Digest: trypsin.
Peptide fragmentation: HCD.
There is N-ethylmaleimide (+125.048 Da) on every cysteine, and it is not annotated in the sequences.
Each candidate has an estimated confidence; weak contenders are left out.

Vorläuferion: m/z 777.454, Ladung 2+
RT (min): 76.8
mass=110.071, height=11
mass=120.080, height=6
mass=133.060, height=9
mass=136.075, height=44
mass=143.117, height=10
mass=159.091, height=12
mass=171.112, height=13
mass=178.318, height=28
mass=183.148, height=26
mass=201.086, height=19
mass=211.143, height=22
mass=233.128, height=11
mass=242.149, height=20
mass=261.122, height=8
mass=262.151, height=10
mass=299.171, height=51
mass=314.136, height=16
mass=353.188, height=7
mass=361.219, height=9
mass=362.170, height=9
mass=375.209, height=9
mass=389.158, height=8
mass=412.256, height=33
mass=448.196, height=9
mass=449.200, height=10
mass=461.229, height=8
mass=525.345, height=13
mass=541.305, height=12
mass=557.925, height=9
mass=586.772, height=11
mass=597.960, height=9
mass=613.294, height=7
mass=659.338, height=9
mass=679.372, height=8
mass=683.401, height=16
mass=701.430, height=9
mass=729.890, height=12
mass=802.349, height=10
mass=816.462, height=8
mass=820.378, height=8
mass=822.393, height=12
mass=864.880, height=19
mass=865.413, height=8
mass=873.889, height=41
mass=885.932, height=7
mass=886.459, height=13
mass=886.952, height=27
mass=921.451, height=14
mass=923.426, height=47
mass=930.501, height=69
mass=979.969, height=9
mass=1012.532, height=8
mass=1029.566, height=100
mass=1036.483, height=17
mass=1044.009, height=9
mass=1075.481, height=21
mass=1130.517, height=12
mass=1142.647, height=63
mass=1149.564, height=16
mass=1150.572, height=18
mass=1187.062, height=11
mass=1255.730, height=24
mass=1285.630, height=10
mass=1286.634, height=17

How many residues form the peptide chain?
Number of residues: 14.

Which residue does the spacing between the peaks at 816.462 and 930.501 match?
A difference of 114.039 is observed; it matches asparagine (N), residue mass 114.043.

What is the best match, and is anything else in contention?
AVQLLVNDNLLVSR [high]

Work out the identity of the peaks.
143.117 a(2) | 171.112 b(2) | 262.151 y(2) | 299.171 b(3) | 361.219 y(3) | 412.256 b(4) | 683.401 y(12)-H2O++ | 701.430 y(6) | 816.462 y(7) | 930.501 y(8) | 1012.532 y(9)-NH3 | 1029.566 y(9) | 1142.647 y(10) | 1255.730 y(11)

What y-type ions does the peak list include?
y2, y3, y6, y7, y8, y9, y10 and y11.

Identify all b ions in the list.
b2, b3 and b4.